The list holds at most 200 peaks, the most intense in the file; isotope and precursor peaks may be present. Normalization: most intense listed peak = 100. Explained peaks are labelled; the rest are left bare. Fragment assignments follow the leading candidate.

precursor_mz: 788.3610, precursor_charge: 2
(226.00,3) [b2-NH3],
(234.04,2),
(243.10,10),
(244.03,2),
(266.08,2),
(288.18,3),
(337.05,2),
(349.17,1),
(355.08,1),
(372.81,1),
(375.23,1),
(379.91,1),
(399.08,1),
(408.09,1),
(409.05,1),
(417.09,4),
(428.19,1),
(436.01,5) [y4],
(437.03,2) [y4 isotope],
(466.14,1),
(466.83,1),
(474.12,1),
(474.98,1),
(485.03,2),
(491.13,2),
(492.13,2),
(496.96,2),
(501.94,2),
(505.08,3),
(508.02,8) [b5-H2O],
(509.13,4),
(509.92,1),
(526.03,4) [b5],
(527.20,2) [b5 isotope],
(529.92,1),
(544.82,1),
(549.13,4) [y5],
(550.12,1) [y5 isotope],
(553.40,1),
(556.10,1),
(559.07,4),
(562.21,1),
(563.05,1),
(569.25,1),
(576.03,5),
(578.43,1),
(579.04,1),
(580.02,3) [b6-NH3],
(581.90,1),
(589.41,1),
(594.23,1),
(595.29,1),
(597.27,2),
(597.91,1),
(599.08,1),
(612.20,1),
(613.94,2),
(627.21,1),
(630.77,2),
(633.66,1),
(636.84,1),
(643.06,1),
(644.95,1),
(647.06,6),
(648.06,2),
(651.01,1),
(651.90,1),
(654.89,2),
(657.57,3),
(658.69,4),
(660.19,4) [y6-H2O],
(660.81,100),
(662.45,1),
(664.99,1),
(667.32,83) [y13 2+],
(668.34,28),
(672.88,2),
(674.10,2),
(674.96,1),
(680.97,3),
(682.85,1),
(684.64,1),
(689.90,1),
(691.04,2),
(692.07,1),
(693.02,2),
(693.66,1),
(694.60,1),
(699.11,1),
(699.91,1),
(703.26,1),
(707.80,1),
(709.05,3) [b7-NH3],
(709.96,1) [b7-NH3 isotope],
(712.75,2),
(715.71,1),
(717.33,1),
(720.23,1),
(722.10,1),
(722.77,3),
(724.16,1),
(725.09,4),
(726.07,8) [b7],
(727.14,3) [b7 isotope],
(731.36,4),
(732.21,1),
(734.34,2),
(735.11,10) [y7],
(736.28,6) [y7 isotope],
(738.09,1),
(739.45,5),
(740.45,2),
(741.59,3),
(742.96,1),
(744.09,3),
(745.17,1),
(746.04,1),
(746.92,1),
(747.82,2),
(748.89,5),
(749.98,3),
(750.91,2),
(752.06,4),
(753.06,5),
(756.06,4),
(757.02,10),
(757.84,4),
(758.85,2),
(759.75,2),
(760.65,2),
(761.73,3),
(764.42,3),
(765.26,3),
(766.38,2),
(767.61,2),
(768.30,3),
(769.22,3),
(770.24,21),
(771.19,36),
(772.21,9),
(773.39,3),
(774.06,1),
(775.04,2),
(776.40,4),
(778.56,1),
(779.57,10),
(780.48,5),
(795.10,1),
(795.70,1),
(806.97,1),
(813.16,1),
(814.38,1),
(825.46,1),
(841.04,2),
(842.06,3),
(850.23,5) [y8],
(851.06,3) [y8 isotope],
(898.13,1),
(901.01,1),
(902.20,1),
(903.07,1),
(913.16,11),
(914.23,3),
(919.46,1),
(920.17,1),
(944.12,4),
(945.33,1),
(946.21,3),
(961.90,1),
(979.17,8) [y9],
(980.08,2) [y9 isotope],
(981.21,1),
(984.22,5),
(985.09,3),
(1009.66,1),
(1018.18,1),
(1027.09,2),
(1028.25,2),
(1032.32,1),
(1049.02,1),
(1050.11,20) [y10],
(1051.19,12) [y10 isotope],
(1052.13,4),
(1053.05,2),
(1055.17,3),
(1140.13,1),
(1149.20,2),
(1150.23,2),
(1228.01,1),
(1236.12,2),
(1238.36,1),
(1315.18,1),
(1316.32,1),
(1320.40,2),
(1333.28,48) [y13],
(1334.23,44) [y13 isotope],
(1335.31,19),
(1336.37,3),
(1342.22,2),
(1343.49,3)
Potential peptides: {"NQPSVAEN[+0.9840]GEISDSK": "very likely"}
Chemical formula: C63H102N18O29 | Calculated monoisotopic mass: 1574.7060 Da | Explained intensity: 34% | Backbone bonds with an ion: 7 of 14 | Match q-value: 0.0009 | Stretches of unproven order: N1-Q2, P3-V5, G9-E10, S12-K15

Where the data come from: The protease here was trypsin. Acquired with CID fragmentation. Fragments were measured at unit resolution, so match them within 0.5 m/z.